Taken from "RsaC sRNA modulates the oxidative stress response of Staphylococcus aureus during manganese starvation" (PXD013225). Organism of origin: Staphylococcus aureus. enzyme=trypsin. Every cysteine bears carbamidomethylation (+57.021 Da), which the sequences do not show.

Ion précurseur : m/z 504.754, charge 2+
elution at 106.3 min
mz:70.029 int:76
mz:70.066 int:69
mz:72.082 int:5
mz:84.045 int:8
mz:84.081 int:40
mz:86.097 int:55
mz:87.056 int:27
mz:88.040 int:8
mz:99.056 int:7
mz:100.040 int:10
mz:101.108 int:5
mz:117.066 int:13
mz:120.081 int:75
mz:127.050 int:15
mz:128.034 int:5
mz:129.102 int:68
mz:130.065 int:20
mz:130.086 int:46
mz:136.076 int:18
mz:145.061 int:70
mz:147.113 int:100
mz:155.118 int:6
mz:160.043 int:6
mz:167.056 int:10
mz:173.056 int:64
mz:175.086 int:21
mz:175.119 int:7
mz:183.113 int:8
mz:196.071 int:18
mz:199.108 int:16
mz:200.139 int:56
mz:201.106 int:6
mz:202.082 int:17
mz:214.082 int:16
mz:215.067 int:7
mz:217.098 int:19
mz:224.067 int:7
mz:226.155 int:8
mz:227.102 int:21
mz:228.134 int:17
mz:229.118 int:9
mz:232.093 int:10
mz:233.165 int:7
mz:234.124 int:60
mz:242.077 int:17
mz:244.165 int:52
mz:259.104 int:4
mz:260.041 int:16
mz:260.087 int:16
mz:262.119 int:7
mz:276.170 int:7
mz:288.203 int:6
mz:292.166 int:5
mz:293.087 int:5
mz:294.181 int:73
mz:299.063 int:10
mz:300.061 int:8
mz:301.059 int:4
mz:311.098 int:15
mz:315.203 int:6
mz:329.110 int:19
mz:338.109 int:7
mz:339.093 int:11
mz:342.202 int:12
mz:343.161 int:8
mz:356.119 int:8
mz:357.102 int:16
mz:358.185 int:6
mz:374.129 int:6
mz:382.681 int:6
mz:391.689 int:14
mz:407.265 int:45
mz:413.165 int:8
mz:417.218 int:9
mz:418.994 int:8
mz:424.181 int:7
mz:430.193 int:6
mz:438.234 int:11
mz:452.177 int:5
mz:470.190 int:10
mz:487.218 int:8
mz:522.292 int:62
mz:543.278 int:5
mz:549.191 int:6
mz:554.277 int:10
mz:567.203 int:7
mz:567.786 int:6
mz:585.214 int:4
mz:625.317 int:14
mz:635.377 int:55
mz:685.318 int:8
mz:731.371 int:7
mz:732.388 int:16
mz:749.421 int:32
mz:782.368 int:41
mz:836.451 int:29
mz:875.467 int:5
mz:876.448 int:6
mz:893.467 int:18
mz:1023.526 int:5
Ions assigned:
ion	m/z
y1 +K	147.11
y2 +F	294.18
y3 +L	407.27
y4 +D	522.29
y5 +L	635.38
y6 +N	749.42
y7 +S	836.45
y8 +G	893.47
b2 +N[Deamidated]G	173.06
b3 +S	260.09
b4 +N	374.13
b5 +L	487.22
y1-H2O	129.10
y1-NH3	130.09
y2-H2O	276.17
y6-NH3	732.39
y8-H2O	875.47
y8-NH3	876.45
y8-H2O(2+)	438.23
b3-H2O	242.08
b4-H2O	356.12
b4-NH3	357.10
b5-NH3	470.19
b6-NH3	585.21
a1	88.04
a2	145.06
a3	232.09
internal NL-CO	200.14
internal SN	202.08
internal NL	228.13
internal LD	229.12
internal GSN	259.10
internal LDL	342.20
internal NLD	343.16
internal SNLD	430.19
imm K-NH3	84.08
imm L/I	86.10
imm N	87.06
imm K	101.11
imm F	120.08
Top candidate: N[Deamidated]GSNLDLFK (prob. 0.99)
Modifications: deamidation on N1; Elemental formula: C44H69N11O16; Cleavages seen: 8 of 8; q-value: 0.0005; Species: Staphylococcus aureus; Residues the ladder does not order: none